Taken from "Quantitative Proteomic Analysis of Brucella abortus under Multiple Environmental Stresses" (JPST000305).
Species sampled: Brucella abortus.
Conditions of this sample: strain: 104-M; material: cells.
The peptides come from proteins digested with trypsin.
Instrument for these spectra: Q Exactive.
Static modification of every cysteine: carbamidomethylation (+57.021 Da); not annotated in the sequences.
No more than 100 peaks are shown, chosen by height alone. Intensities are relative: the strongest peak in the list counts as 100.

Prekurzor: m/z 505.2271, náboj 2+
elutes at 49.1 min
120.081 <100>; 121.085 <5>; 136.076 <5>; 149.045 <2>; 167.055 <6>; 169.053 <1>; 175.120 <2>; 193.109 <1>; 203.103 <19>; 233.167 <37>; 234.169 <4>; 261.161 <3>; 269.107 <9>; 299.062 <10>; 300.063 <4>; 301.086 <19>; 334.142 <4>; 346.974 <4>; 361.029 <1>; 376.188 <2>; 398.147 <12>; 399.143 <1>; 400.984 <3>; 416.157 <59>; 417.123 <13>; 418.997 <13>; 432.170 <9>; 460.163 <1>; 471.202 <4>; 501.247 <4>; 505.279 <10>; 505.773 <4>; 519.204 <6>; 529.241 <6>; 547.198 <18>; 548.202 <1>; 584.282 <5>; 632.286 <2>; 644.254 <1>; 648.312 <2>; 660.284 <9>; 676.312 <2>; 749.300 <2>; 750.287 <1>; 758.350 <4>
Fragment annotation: y2 +PS 203.103 | y3 +M 334.142 | y4 +H 471.202 | y6 +DY 749.300 | b2 +FL 261.161 | b3 +D 376.188 | b5 +YH 676.312 | a2 233.167 | a5 648.312 | HM internal 269.107 | DYH internal 416.157 | YHM internal 432.170 | LDYH internal 529.241 | DYHM internal 547.198 | imm F 120.081 | imm Y 136.076 | imm F iso1 121.085 | a2 iso1 234.169 | DYHM internal iso1 548.202
Best candidate: FLDYHMPS
Conf.: almost certain
Also possible: n/a
Theoretical neutral mass: 1008.4375 Da; Error: +2.1 ppm; Share of listed intensity explained: 67%; Cleavages seen: 5 of 7; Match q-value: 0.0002; Protein: Oxidoreductase, short-chain dehydrogenase/reductase family (BruAb1_0467, Q57ES2); Organism: Brucella abortus; Order not shown by the fragments: F1-L2, P7-S8